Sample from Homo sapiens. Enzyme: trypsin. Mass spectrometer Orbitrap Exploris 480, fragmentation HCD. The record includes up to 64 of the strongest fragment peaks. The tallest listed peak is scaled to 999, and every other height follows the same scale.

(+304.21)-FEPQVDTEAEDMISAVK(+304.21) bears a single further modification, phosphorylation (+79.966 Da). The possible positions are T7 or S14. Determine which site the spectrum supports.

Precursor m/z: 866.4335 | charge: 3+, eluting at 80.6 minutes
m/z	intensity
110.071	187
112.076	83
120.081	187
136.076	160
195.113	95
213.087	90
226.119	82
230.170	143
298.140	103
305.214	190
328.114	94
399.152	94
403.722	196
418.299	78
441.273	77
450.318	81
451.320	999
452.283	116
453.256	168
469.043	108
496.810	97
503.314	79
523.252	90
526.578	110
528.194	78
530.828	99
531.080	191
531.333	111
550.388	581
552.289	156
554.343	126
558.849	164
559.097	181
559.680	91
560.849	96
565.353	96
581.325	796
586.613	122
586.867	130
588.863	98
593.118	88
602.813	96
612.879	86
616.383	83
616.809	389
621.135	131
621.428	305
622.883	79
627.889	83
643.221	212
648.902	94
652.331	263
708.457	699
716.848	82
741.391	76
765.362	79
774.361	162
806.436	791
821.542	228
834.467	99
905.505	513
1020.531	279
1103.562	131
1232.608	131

T7 bears the modification, and the peptide is (+304.21)-FEPQVDT(+79.97)EAEDMISAVK(+304.21). The ions y4 at 708.457 and y5 at 821.542 fit T7 and not S14.

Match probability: 0.90
Peak annotations:
120.081,Imm-F
226.119,PQ internal
305.214,intact tag
451.320,y1
452.283,b1
550.388,y2
581.325,b2
621.428,y3
708.457,y4
806.436,b4
821.542,y5
905.505,b5
1020.531,b6
1103.562,b7-H3PO4
1232.608,b8-H3PO4